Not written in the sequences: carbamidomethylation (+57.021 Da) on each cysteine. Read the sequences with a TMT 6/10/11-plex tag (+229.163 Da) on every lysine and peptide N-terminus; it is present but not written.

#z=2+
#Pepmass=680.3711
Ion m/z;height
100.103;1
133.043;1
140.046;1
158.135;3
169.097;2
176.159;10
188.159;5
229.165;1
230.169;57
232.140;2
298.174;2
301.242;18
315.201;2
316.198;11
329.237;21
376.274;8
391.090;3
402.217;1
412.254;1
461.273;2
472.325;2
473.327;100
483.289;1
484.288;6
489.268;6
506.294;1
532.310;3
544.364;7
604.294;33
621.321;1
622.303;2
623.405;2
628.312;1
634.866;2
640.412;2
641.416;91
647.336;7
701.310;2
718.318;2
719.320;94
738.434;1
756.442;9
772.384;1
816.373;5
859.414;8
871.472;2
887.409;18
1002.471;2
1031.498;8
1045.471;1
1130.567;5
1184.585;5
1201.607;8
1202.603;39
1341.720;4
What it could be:
- VCDDPAPK (99%)
Formula: C53[13C]8H100N12[15N]2O18S; Mass error: +0.5 ppm; Backbone bonds with an ion: 7 of 7; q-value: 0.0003; Precursor neutral mass: 1358.728 Da; Residues whose order the peaks leave open: none
Peak assignments: 473.327 (y2); 719.320 (b4); 641.416 (y4); 230.169 (intact tag); 604.294 (b3); 329.237 (b1); 301.242 (a1); 887.409 (b6); 756.442 (y5); 1031.498 (y7); 859.414 (a6); 376.274 (y1); 544.364 (y3); 489.268 (b2); 816.373 (b5); 391.090 (int. CDD); 461.273 (a2); 169.097 (int. PA); 701.310 (b4-H2O); 871.472 (y6); 623.405 (y4-H2O); 738.434 (y5-H2O); 133.043 (Imm-C(cam))

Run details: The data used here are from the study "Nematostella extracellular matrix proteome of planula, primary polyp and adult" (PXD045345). The sample analysed here came from Nematostella vectensis. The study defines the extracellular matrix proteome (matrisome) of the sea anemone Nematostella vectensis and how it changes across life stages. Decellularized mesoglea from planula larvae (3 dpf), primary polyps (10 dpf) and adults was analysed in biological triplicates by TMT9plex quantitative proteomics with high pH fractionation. Recorded for this sample: material: decellularized mesoglea (extracellular matrix). Enzyme: trypsin. The instrument in this experiment was Q Exactive.